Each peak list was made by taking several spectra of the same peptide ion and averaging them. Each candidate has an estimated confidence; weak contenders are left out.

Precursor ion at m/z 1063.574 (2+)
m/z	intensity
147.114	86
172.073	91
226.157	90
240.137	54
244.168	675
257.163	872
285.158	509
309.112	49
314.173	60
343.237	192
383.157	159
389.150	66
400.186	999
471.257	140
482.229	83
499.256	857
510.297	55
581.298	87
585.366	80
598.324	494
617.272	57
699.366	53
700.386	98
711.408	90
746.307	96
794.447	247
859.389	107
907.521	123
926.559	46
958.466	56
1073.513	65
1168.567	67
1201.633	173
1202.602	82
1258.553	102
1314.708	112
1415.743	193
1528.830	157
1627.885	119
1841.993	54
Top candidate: [Carbamidomethyl]-NIDVVLTICD[Carbamidomethyl]LLDEIVPK [very high, 98%]
Modified residues: carbamidomethylation on the N-terminus and carbamidomethylation on D10
Molecular formula: C94H160N22O31S
Calculated mass: 2125.1341 Da
Share of listed intensity explained: 88%
Bond coverage: 14 of 17
Source protein: dTDP-glucose 4,6-dehydratase 1 (rfbB, P37759)
Position in protein: 266-283
Protein's organism: Escherichia coli
Stretches of unproven order: C9-D10, E14-I15
Fragment assignments:
ion	m/z
y1	147.11
b1	172.07
y2-18	226.16
y2	244.17
a2	257.16
b2	285.16
int(DVV)	314.17
y3	343.24
b3-17	383.16
int(ICD[Carbamidomethyl])	389.15
b3	400.19
a4	471.26
b4-17	482.23
b4	499.26
b5-17	581.30
y5	585.37
b5	598.32
y12-18^2+	699.37
y6	700.39
b6	711.41
b7-18	794.45
b8-18	907.52
y8	926.56
y10	1201.63
y11	1314.71
y12	1415.74
y13	1528.83
y16	1841.99

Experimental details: The sample was taken from Escherichia coli. Peptides were fragmented with HCD.